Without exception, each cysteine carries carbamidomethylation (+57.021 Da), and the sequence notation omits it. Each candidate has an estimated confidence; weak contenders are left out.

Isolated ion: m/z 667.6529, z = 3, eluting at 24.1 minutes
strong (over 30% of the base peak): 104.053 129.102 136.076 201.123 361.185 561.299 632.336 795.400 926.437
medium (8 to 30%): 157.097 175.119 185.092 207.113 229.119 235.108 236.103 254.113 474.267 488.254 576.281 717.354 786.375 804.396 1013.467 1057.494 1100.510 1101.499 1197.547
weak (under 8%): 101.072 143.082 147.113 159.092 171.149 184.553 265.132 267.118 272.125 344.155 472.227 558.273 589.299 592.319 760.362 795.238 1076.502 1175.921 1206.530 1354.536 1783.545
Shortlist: {"DIKMTQSPSSMYASLGER": "near certain"}
Molecular formula: C83H137N23O30S2; Theoretical neutral mass: 1999.9343 Da; Precursor mass error: +1.3 ppm; Share of listed intensity explained: 82%; Bond coverage: 14 of 17; Observed mass: 1999.937 Da; Peptide ends: one end was not made by the enzyme
Peak identities:
m/z 101.07: imm. Q
m/z 104.05: imm. M
m/z 136.08: imm. Y
m/z 157.10: int(SP-28)
m/z 175.12: y1
m/z 185.09: int(SP)
m/z 201.12: a2
m/z 207.11: int(YA-28)
m/z 229.12: b2
m/z 235.11: int(YA)
m/z 254.11: int(SPS-18)
m/z 272.13: int(SPS)
m/z 344.16: y3-17
m/z 361.19: y3
m/z 474.27: y4
m/z 488.25: b4
m/z 561.30: y5
m/z 589.30: b5
m/z 632.34: y6
m/z 717.35: b6
m/z 786.38: b7-18
m/z 795.40: y7
m/z 804.40: b7
m/z 926.44: y8
m/z 1013.47: y9
m/z 1057.49: b10-18
m/z 1100.51: y10
m/z 1197.55: y11
m/z 1206.53: b11

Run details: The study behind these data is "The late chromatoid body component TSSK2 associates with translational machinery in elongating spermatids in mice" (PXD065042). Taxon: Mus musculus. Conditions of this sample: strain: C57BL/6; material: testis lysate; treatment: anti-TSSK2 immunoprecipitation; extract: co-immunoprecipitation on Protein G beads. Enzyme: trypsin. Measured on Q Exactive HF (HCD).